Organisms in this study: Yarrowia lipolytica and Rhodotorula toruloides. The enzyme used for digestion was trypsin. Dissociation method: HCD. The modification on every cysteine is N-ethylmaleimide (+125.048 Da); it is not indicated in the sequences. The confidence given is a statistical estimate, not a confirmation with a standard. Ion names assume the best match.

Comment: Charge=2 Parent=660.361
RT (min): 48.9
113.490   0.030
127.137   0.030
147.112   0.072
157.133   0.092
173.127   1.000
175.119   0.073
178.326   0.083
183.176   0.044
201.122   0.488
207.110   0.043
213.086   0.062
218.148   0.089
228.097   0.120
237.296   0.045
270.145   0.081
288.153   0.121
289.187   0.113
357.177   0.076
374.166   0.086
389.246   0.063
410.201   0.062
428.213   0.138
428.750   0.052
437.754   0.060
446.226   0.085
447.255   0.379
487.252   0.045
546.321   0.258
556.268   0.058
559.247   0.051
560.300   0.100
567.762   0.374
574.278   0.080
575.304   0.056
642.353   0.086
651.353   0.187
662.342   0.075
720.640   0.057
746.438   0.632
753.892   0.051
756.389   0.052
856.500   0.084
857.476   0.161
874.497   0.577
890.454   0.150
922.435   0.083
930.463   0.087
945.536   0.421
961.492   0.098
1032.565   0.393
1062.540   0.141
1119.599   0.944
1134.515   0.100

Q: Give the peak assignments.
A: y1+ (147.112), a2+ (173.127), b2+ (201.122), y2+ (218.148), b3-H2O+ (270.145), b3+ (288.153), y3+ (289.187), b4-H2O+ (357.177), internal SSAQ (374.166), b5-H2O+ (428.213), y9-H2O++ (428.750), y9++ (437.754), b5+ (446.226), y5+ (447.255), y6+ (546.321), b6-H2O+ (556.268), y12++ (560.300), b6+ (574.278), precursor-H2O++ (651.353), y8+ (746.438), b8-H2O+ (756.389), y9-H2O+ (856.500), y9-NH3+ (857.476), y9+ (874.497), y10+ (945.536), y11+ (1032.565), y12+ (1119.599)

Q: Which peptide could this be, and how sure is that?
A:
1) SLSSAQSLVSAAAK 99%

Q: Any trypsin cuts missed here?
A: None were missed.

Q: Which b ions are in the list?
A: b2, b3, b5 and b6.

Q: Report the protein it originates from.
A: NAD(P)-binding protein (AAT19DRAFT_13774, A0A2T0A9T5, Rhodotorula toruloides), residues 40 to 53 (other genes whose proteins hold it: 1).

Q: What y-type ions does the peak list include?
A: y1, y2, y3, y5, y6, y8, y9, y10, y11 and y12.